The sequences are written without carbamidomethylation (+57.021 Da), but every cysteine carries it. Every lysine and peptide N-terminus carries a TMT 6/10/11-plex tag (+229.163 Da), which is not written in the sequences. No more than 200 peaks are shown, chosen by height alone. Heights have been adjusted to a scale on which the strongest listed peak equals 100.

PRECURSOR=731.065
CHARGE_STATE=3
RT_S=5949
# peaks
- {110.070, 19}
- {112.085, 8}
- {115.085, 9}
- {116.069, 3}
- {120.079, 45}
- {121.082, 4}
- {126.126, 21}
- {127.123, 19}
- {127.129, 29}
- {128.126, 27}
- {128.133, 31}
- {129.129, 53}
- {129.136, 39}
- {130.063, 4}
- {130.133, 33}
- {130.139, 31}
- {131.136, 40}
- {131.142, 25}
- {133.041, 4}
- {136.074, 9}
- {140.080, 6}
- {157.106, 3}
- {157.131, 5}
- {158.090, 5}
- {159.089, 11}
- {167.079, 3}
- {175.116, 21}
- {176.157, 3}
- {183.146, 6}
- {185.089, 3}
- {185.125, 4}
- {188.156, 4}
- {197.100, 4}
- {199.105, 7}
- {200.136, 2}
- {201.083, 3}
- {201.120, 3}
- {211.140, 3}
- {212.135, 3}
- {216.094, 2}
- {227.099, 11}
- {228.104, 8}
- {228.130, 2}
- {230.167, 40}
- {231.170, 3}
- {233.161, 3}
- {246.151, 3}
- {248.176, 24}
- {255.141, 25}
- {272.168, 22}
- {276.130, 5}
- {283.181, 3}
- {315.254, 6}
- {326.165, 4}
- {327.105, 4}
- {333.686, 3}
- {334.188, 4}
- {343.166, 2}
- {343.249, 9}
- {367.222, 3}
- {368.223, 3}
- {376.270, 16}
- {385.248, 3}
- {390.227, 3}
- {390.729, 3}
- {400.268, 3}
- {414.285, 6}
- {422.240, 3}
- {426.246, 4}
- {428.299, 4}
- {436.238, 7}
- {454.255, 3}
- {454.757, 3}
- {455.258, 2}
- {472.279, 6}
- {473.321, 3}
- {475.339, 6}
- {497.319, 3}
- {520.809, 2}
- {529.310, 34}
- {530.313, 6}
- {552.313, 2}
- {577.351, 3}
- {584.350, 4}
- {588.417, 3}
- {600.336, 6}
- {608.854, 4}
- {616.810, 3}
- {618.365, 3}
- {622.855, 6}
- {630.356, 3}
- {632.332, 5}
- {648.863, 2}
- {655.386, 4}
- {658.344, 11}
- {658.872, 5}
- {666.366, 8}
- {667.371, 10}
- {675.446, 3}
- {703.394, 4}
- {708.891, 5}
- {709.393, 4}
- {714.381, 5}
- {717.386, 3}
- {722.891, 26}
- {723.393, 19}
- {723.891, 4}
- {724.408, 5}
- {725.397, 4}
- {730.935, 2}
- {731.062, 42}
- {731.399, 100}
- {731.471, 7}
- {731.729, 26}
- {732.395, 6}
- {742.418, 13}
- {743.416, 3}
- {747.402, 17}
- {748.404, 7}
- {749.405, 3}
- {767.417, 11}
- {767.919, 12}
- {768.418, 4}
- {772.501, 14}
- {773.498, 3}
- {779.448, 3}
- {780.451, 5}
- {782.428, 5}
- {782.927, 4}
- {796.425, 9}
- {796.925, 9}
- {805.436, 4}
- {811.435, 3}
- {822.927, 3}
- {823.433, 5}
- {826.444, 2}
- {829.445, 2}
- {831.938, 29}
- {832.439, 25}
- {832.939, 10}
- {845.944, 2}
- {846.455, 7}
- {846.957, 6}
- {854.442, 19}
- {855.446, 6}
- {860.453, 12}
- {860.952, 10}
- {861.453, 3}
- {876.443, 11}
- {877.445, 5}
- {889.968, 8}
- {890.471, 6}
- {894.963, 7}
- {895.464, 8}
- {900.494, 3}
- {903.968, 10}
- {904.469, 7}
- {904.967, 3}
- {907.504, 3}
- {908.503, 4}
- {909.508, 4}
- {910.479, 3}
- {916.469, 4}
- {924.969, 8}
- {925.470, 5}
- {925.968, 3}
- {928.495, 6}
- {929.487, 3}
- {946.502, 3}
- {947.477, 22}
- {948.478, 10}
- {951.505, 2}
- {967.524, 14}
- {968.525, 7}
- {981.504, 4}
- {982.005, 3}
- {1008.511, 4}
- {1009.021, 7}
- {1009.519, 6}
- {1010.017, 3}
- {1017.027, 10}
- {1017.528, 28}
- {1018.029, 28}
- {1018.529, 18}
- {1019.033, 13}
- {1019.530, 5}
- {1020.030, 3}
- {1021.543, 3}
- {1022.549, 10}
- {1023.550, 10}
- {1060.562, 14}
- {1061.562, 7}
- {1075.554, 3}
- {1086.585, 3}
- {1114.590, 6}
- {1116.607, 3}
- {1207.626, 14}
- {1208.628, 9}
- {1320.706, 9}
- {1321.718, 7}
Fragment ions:
175.116 y1
272.168 y2
385.248 y3
472.279 y4
600.336 y5
747.402 y6
876.443 y7
947.477 y8
1060.562 y9
1207.626 y10
1320.706 y11
767.417 y13++
831.938 y14++
924.969 y16++
343.249 b1
414.285 b2
529.310 b3
658.344 b4
436.238 b6++
622.855 b9++
722.891 b11++
796.425 b12++
860.453 b13++
903.968 b14++
157.106 y1-H2O
158.090 y1-NH3
255.141 y2-NH3
228.130 y4-NH3++
822.927 y14-H2O++
854.442 b6-NH3
967.524 b7-NH3
1114.590 b8-NH3
714.381 b11-NH3++
894.963 b14-H2O++
951.505 b15-H2O++
315.254 a1
630.356 a4
731.062 p+++
157.131 int. LA-CO
183.146 int. IP-CO
185.125 int. LA
201.083 int. AE
201.120 int. SI
211.140 int. IP
216.094 int. QS
276.130 int. FQ
343.166 int. EGR
112.085 imm R-NH3
120.079 imm F
230.167 intact tag
126.126 reporter
127.123 reporter
127.129 reporter
128.126 reporter
128.133 reporter
129.129 reporter
129.136 reporter
130.133 reporter
130.139 reporter
131.136 reporter
131.142 reporter
121.082 imm F 13C
231.170 intact tag 13C
530.313 b3 13C
723.393 b11++ 13C
723.891 b11++ 13C2
731.399 p+++ 13C
731.729 p+++ 13C2
748.404 y6 13C
749.405 y6 13C2
767.919 y13++ 13C
768.418 y13++ 13C2
796.925 b12++ 13C
823.433 y14-H2O++ 13C
832.439 y14++ 13C
832.939 y14++ 13C2
855.446 b6-NH3 13C
860.952 b13++ 13C
861.453 b13++ 13C2
877.445 y7 13C
895.464 b14-H2O++ 13C
904.469 b14++ 13C
904.967 b14++ 13C2
925.470 y16++ 13C
925.968 y16++ 13C2
948.478 y8 13C
968.525 b7-NH3 13C
1061.562 y9 13C
1208.628 y10 13C
1321.718 y11 13C
Best hit: IADEGRLFLAEFQSIPR
Confidence in the match: 99%
PTMs: only the fixed ones | Formula: C97[13C]4H160N25[15N]O28 | Bonds covered: 15 of 16 | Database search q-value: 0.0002 | Measured neutral mass: 2190.173 Da | Residues whose order the peaks leave open: G5-R6

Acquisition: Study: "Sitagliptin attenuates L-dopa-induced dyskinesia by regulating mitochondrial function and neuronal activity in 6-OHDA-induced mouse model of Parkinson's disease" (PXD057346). Derived from Mus musculus. Sample conditions: run type: fraction series; material: striatum; mixed conditions: vehicle + L-dopa and sitagliptin + L-dopa; fraction: fraction 07. The peptides come from proteins digested with trypsin. Instrument used: Orbitrap Exploris 240. Fragmentation used: HCD.